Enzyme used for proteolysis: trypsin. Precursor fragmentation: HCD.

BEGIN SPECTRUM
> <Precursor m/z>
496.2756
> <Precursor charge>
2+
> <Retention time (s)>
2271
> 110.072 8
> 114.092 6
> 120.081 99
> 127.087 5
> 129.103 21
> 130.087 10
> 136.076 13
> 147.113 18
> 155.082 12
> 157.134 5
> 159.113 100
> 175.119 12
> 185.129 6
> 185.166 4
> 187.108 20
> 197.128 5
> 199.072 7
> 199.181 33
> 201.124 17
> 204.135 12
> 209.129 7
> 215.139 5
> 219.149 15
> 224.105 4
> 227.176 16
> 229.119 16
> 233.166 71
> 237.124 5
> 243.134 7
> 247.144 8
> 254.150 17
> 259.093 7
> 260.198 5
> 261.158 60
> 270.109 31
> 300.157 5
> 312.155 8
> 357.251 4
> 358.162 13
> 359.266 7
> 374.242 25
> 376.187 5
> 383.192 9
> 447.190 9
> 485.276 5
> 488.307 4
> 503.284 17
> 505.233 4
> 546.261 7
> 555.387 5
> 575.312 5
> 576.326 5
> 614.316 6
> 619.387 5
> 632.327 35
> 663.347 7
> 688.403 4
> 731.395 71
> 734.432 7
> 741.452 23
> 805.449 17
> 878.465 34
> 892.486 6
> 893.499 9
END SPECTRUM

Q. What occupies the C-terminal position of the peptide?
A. K, that is, lysine.

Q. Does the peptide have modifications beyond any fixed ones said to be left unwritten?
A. Nope.

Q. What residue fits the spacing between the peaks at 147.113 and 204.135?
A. That is a gap of 57.022, so it matches glycine (G) (residue mass 57.021).

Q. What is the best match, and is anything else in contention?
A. IFVEELGGK (99%)

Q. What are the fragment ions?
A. 120.081: imm(F); 129.103: y1-H2O; 130.087: y1-NH3; 147.113: y1; 187.108: y2-NH3; 201.124: internal-VE-CO; 204.135: y2; 215.139: internal-EL-CO; 219.149: internal-FV-CO; 229.119: internal-VE; 233.166: a2; 243.134: internal-EL; 247.144: internal-FV; 259.093: internal-EE; 261.158: b2; 300.157: internal-ELG; 358.162: internal-VEE; 374.242: y4; 376.187: internal-FVE; 485.276: y5-H2O; 503.284: y5; 505.233: internal-FVEE; 614.316: y6-H2O; 632.327: y6; 731.395: b6; 878.465: y8

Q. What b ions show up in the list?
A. b2 and b6.